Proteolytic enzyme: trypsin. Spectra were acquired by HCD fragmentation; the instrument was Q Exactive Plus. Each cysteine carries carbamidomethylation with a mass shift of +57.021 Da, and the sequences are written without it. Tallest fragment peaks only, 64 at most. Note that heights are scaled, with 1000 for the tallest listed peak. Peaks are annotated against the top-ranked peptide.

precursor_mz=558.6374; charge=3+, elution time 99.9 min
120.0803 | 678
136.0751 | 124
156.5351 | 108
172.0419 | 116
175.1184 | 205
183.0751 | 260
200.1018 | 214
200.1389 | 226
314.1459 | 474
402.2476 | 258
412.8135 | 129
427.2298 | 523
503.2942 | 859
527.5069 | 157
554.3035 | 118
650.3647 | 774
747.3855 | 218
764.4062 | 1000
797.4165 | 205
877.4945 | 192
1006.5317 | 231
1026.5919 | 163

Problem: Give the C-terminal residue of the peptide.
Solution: The residue is arginine (R).

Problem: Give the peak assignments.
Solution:
ion	m/z
y1	175.12
y3	402.25
y4	503.29
y5	650.36
y6	764.41
y7	877.49
y8	1006.53
b2	200.10
b3	314.15
b4	427.23
b7	797.42
y6-NH3	747.39
b2-NH3	183.08
immonium F	120.08

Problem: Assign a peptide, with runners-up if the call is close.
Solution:
* AQNIIQELNFTLNR (99%)

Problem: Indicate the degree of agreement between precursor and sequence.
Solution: With a calculated m/z of 558.6372, the error comes to +0.4 ppm.

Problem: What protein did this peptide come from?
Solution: Flagellar secretion chaperone FliS (fliS, P39739, Bacillus subtilis), residues 57 to 70.